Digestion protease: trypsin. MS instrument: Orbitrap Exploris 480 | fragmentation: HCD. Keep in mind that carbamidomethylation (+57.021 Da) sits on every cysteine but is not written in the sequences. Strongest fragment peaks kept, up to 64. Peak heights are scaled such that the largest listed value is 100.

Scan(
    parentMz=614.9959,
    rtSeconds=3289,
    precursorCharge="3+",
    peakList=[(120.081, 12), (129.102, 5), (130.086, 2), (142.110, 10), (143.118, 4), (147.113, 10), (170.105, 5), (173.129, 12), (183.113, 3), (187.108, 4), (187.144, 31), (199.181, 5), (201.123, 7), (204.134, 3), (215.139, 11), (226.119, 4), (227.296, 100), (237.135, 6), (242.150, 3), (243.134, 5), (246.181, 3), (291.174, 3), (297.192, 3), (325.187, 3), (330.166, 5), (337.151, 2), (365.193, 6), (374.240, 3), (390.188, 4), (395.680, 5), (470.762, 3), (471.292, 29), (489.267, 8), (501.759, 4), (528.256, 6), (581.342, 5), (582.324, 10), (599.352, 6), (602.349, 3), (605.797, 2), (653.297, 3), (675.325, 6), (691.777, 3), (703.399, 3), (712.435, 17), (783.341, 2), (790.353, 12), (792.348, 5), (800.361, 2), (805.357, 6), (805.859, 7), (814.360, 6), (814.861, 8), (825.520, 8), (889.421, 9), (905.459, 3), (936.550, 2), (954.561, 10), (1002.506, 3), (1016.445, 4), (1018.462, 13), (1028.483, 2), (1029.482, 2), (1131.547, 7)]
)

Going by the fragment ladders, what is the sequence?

Since the precursor at m/z 614.9959 has charge 3+, its neutral mass is 1841.966 Da.

y-ion ladder, read starting at the C-terminus, from H2O plus a proton (19.018):
y1 147.113: +128.095 = K
y2 246.181: +99.068 = V
y ion 374.240: +128.059 = a gap that could be Q, or A + G
y ion 471.292: +97.052 = P
y ion 599.352: +128.060 = Q
y ion 712.435: +113.083 = L/I
y ion 825.520: +113.085 = L/I
y ion 954.561: +129.041 = E
Taking the last y ion from MH+ leaves 888.41 = a gap, not read here

The b-ion series, read from the N-terminus, with a start of 1.007 (one proton):
b2 237.135: +236.128 = a gap that could be H + V
b3 365.193: +128.058 = Q
b4 528.256: +163.063 = Y
b5 675.325: +147.069 = F
b6 790.353: +115.028 = tentatively D
b7 889.421: +99.068 = V
b8 1018.462: +129.041 = E
b9 1131.547: +113.085 = L/I

Result: [236.128]QYF[115.028]VELLQP[128.059]VK, incomplete where a mass is shown. Read L as L or I.

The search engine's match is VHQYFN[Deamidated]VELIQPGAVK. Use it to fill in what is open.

- VH: calculated 236.127, observed 236.128
- N[Deamidated]: calculated 115.027, observed 115.028
- GA: calculated 128.059, observed 128.059
Peptide mass: 1841.968 Da (calculated).

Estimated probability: 99%
Identified fragments: y1+ = 147.113 | y2+ = 246.181 | y4+ = 374.240 | y5+ = 471.292 | y6+ = 599.352 | y7+ = 712.435 | y8+ = 825.520 | y9+ = 954.561 | b2+ = 237.135 | b3+ = 365.193 | b4+ = 528.256 | b5+ = 675.325 | b6+ = 790.353 | b6++ = 395.680 | b7+ = 889.421 | b8+ = 1018.462 | b9+ = 1131.547 | y1-H2O+ = 129.102 | y1-NH3+ = 130.086 | y6-NH3+ = 582.324 | y9-H2O+ = 936.550 | int(PGA) = 226.119 | int(PGAV) = 325.187 | immonium F = 120.081